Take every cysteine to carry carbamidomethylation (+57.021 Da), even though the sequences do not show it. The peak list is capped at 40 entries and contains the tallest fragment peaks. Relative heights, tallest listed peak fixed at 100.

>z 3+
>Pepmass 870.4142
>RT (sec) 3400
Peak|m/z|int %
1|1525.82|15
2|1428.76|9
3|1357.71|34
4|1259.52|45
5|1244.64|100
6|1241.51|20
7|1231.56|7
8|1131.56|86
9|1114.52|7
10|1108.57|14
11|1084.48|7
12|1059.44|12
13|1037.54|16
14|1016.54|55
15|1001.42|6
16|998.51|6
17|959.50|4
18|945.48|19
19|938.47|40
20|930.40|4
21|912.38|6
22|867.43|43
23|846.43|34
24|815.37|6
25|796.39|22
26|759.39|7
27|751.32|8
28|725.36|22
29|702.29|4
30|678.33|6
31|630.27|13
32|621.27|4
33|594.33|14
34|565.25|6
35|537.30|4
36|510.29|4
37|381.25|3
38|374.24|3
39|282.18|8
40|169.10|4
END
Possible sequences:
1) EDAKEEIDEAEIEAVAAAMGYGAVK [99%]
Mass error: -0.3 ppm | Share of listed intensity explained: 44% | Cleavages seen: 14 of 24 | From protein: arginine--tRNA ligase (PPAR00522_LOCUS6574, A0A6U0UU46) | Protein positions: 423-447 | Precursor neutral mass: 2608.221 Da | Order not fixed by the main ion series: E1-E6, A10-E11, I12-E13, G22-K25
Annotated peaks:
  374.24 y(4)
  537.30 y(5)
  594.33 y(6)
  725.36 y(7)
  796.39 y(8)
  867.43 y(9)
  938.47 y(10)
  1037.54 y(11)
  1108.57 y(12)
  702.29 b(6)
  815.37 b(7)
  930.40 b(8)
  1059.44 b(9)
  1259.52 b(11)
  630.27 b(11)^2
  751.32 b(13)^2
  945.48 y(19)-H2O^2
  912.38 b(8)-H2O
  1241.51 b(11)-H2O
  621.27 b(11)-H2O^2

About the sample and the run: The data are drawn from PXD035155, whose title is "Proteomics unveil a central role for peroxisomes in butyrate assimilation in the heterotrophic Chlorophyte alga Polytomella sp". This one is from Polytomella sp. SAG 198.80. The study asks which metabolic pathways let the non-photosynthetic green alga Polytomella sp. assimilate butyrate, a volatile fatty acid found in dark fermentation effluents. Cells were grown on acetate or butyrate at 1 gC/L, sampled in exponential phase and compared by label-free quantitative proteomics, with three biological replicates per carbon source. Proteins were subjected to digestion with trypsin. For these measurements the instrument was Q Exactive HF.